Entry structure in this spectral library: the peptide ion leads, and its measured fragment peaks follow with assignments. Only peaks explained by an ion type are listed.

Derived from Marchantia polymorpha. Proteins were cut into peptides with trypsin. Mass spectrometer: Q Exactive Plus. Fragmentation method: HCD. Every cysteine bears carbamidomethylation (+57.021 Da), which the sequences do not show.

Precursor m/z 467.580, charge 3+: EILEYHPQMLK
102.055 12 a1
110.071 47 immonium H
129.102 31 y1-18
130.086 20 y1-17
136.075 17 immonium Y
147.112 29 y1
215.138 75 a2
225.123 13 b2-18
226.118 12 int. PQ
243.133 29 b2
260.194 8 y2
273.134 12 int. YH-28
301.128 31 int. YH
357.157 16 int. PQM
377.206 28 y6^2
391.236 12 y3
412.160 14 int. EYH-18
430.170 15 int. EYH
458.738 31 y7^2
470.244 9 int. PQML
514.254 41 y8-18^2
523.260 25 y8^2
543.252 9 int. LEYH
579.801 28 y9^2
616.347 100 y5
753.407 14 y6
916.469 10 y7
Certainty: confident, 99%

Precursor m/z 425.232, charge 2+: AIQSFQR
101.071 20 immonium Q
120.081 23 immonium F
157.133 100 a2
175.119 28 y1
185.128 18 b2
286.151 7 y2-17
303.176 9 y2
324.166 29 y5-18^2
450.244 7 y3
537.277 46 y4
647.325 13 y5-18
648.308 19 y5-17
665.335 82 y5
Certainty: confident, 99%

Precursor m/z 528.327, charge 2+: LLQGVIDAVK
101.071 33 immonium Q
129.102 34 y1-18
130.086 24 y1-17
147.112 53 y1
199.180 100 a2
227.175 33 b2
242.150 10 int. LQ
317.216 15 y3
406.236 43 y8-18^2
432.244 23 y4
545.329 23 y5
644.401 8 y6
701.418 58 y7
812.451 44 y8-17
829.476 39 y8
942.560 10 y9
Certainty: confident, 99%

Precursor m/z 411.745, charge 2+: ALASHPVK
110.072 12 immonium H
129.102 18 y1-18
130.086 10 y1-17
147.113 19 y1
157.133 100 a2
169.134 4 int. PV-28
185.128 36 b2
197.128 5 int. PV
225.098 2 int. SH
235.119 3 int. HP
246.181 3 y2
256.166 2 b3
278.124 5 int. ASH-18
284.167 3 y5^2
296.135 16 int. ASH
319.684 6 y6^2
325.223 3 y3-18
343.234 41 y3
376.227 11 y7^2
393.189 2 int. ASHP
567.324 15 y5
620.351 7 y6-18
638.361 70 y6
751.446 6 y7
Certainty: confident, 99%

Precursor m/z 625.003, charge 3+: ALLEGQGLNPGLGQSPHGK
101.071 20 immonium Q
129.102 36 y1-18
130.086 13 y1-17
147.113 11 y1
155.081 10 int. PG
157.133 82 a2
185.092 8 int. SP
185.128 83 b2
186.087 15 int. GQ
204.133 13 y2
215.139 18 int. LE-28
243.108 8 int. GQG
243.133 25 int. LE
298.212 19 b3
438.243 22 y4
489.260 56 y10^2
525.277 14 y5
546.285 13 y11^2
631.333 8 y13^2
710.356 49 y7
715.363 9 y15-17^2
723.874 19 y15^2
788.389 11 y16^2
823.444 16 y8
880.460 19 y9
977.513 100 y10
1091.552 27 y11
1261.653 8 y13
Certainty: confident, 99%

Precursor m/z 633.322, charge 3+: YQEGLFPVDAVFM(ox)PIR
120.081 80 immonium F
136.075 40 immonium Y
169.134 28 int. PV-28
175.118 27 y1
187.071 15 int. EG
197.128 19 int. PV
292.128 24 b2
300.154 11 int. EGL
312.154 62 int. PVD
340.183 19 y5^2
383.191 20 int. PVDA
385.253 55 y3
421.172 10 b3
459.222 15 int. FPVD
468.291 12 y4-64
532.294 27 y4
591.272 26 b5
615.362 61 y5-64
679.359 100 y5
710.345 14 a6
714.426 23 y6-64
720.335 9 b6-18
738.347 52 b6
778.427 20 y6
785.464 14 y7-64
849.460 19 y7
900.491 55 y8-64
964.493 54 y8
1063.540 15 y9
Certainty: confident, 99%